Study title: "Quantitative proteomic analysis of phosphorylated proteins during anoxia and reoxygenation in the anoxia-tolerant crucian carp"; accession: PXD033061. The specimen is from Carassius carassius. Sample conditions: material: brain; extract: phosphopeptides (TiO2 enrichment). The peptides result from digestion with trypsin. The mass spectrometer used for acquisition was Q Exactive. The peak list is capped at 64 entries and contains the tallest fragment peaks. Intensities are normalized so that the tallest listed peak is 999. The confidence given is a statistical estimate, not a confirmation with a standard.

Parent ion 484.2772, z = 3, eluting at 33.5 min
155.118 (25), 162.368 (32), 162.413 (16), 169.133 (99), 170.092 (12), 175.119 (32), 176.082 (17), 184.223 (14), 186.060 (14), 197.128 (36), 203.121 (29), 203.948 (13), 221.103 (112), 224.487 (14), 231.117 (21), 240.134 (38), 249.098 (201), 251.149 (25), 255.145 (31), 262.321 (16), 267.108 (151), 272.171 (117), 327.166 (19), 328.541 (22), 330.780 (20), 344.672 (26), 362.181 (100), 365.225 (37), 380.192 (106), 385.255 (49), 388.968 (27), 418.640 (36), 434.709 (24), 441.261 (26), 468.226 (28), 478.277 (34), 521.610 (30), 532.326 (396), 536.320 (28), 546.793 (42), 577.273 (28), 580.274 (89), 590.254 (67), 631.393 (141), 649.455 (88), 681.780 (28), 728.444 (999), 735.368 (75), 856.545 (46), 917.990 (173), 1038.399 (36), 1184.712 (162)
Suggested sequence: EHLSQKPVFLPR
Probability: 0.99
Close rivals: none
PTMs: none | Chemical formula: C67H107N19O17 | Monoisotopic mass: 1449.8092 Da | Bond coverage: 10 of 11 | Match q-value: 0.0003 | Measured neutral mass: 1449.810 Da | Stretches of unproven order: S4-Q5
Peak identities:
- 728.44: y6
- 532.33: y4
- 249.10: b2-18
- 1184.71: y10
- 267.11: b2
- 631.39: y5
- 272.17: y2
- 380.19: b3
- 362.18: b3-18
- 169.13: PV-28 internal
- 385.26: y3
- 856.55: y7
- 197.13: PV internal
- 478.28: precursor-18(3+)
- 175.12: y1
- 255.15: y2-17
- 536.32: y9(2+)
- 577.27: b5-18
- 441.26: y11(3+)
- 251.15: HL internal